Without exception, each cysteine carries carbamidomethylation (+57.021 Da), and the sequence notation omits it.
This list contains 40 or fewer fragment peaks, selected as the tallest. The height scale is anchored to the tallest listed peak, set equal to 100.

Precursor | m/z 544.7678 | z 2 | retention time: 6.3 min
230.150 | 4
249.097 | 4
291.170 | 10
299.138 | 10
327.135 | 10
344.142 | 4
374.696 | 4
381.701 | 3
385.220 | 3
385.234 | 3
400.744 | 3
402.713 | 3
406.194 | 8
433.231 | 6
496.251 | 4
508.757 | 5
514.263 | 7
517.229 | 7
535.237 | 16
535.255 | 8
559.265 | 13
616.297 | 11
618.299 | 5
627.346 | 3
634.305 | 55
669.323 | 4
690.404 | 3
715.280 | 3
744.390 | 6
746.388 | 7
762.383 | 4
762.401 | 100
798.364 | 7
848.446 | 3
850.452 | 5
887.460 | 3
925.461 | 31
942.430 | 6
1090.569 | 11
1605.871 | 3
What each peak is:
762.401: y7
634.305: y6
925.461: y8
535.237: y5
616.297: y6-18
291.170: y3
327.135: b2
299.138: a2
406.194: y4
517.229: y5-18
798.364: b6
744.390: y7-18
942.430: b8
381.701: y7^2
Candidate peptides: {"YYKVEDSGK": "confident"}
Modifications: none; Molecular formula: C49H73N11O17; Monoisotopic mass: 1087.5186 Da; Precursor mass error: +2.3 ppm; Matched intensity: 70%; Bond coverage: 7 of 8; Source protein: Ubiquitin-like domain-containing protein (EDS130_LOCUS30246, A0A815D5N5); Residues: 105-113

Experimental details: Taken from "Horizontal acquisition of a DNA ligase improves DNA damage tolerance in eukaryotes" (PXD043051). Source species: Adineta vaga. Sample details: material: whole animal soluble protein extract. Digestion enzyme: trypsin. The instrument was timsTOF Pro.